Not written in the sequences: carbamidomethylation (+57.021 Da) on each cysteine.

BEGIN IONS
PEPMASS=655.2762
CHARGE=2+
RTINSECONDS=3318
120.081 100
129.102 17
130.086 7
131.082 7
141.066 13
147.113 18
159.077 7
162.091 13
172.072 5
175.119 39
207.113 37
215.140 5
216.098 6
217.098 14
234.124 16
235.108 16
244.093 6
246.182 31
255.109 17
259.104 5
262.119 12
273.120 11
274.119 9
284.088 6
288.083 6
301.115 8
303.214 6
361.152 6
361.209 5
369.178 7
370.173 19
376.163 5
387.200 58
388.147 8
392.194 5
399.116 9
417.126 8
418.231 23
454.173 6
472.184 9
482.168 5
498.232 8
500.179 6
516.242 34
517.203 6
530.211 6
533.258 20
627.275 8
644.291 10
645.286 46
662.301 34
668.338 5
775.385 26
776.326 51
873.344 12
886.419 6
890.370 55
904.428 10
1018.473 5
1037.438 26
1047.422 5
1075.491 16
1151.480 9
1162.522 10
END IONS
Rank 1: GTNFNMEEPDR
Est. probability: 0.99
Chemical formula: C53H80N16O21S
Monoisotopic mass: 1308.5405 Da
Share of listed intensity explained: 55%
Backbone bonds with an ion: 8 of 10
Taxon: Fusobacterium nucleatum
Peak annotations: 175.119: y1+; 387.200: y3+; 516.242: y4+; 645.286: y5+; 776.326: y6+; 890.370: y7+; 1037.438: y8+; 1151.480: y9+; 159.077: b2+; 273.120: b3+; 370.173: y3-NH3+; 498.232: y4-H2O+; 627.275: y5-H2O+; 873.344: y7-NH3+; 141.066: b2-H2O+; 255.109: b3-H2O+; 517.203: b5-NH3+; 131.082: a2+; 216.098: int(TN); 234.124: int(NF-CO); 262.119: int(NF); 376.163: int(NFN); 120.081: immonium F
Probably mixed in: FSGNEIEDGDVK, 2+, precursor 655.30. Ions: 147.113: y1+; 235.108: b2+; 246.182: y2+; 361.209: y3+; 418.231: y4+; 533.258: y5+; 662.301: y6+; 775.385: y7+; 904.428: y8+; 1018.473: y9+; 1075.491: y10+; 1162.522: y11+

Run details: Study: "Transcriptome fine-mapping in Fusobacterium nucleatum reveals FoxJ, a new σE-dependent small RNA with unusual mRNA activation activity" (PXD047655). Sampled organism(s): Fusobacterium nucleatum subsp. nucleatum ATCC 23726. Experimental condition: strain: ATCC 23726; material: cells; genome: NZ_CP028109.1. Digestion protease: trypsin. Measured on Orbitrap Fusion (HCD).